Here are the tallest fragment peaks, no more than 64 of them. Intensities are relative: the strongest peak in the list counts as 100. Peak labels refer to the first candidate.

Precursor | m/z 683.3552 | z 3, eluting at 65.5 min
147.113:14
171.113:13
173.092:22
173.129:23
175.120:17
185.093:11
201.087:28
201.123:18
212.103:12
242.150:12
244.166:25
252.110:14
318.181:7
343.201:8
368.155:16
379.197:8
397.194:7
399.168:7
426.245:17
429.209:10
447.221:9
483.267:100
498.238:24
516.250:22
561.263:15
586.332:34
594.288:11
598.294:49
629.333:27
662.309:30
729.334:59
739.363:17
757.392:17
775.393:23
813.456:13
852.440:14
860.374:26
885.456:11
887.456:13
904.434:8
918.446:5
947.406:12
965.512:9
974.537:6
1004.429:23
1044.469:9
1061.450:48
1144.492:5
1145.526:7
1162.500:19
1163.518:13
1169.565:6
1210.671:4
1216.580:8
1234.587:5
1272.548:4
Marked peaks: {"147.113": "y1", "561.263": "y5", "662.309": "y6", "775.393": "y7", "904.434": "y8", "1234.587": "y12", "201.123": "b2", "429.209": "y4-NH3", "379.197": "y7-H2O²⁺", "1216.580": "y12-H2O", "173.129": "a2"}
Assignment: VTTSLQALATGTELTDQNGK
How sure: good
Alternative assignments: none found
PTMs: none; Monoisotopic mass: 2047.0433 Da; Share of listed intensity explained: 16%; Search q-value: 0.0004; Protein: Serine/threonine-protein kinase VRK3 (Vrk3, Q8K3G5); Position in protein: 124-143; Neutral mass: 2047.044 Da
Further peaks fit a co-eluting peptide: TPMSVLQQTGGSMMDGPGPR (3+), giving y1 175.120, y4 426.245, y5 483.267, b5 516.250, y6 598.294, b6 629.333, y7 729.334, b7 757.392, y8 860.374, y9 947.406, y10 1004.429, y11 1061.450, y12 1162.500

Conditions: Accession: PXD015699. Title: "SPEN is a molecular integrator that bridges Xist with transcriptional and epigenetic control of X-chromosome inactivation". The sample comes from Mus musculus. Sample details: material: nuclear extract; extract: GFP-trap immunoprecipitate. The digestion used trypsin. The instrument in this experiment was Q Exactive HF-X; ions were fragmented by HCD.